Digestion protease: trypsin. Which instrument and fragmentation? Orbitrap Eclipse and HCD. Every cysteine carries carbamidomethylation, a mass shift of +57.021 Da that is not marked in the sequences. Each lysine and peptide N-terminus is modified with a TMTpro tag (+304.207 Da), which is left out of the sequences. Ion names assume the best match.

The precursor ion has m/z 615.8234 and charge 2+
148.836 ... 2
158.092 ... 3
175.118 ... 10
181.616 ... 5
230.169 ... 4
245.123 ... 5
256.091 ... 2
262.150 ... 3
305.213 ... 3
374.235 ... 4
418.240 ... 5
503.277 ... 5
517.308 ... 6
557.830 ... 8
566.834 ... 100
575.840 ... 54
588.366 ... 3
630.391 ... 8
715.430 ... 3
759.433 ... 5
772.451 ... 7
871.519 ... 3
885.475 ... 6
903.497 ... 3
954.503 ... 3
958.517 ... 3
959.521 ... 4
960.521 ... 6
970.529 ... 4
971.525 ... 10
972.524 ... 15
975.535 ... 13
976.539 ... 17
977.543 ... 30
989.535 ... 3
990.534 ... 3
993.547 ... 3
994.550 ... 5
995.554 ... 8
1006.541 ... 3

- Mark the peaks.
  175.12 [y1] | 262.15 [y2] | 418.24 [y4] | 517.31 [y5] | 630.39 [y6] | 759.43 [y7] | 158.09 [y1-17] | 245.12 [y2-17] | 503.28 [b2-98] | 715.43 [b4-98] | 772.45 [b5-98] | 871.52 [b6-98] | 566.83 [prec-98^2] | 305.21 [cleaved tag]

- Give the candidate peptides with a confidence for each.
  S(+79.97)EIVGVSR [99%]

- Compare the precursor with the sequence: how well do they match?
  By calculation the m/z is 615.8244, which means an error of -1.6 ppm.

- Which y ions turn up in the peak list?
  y1, y2, y4, y5, y6 and y7.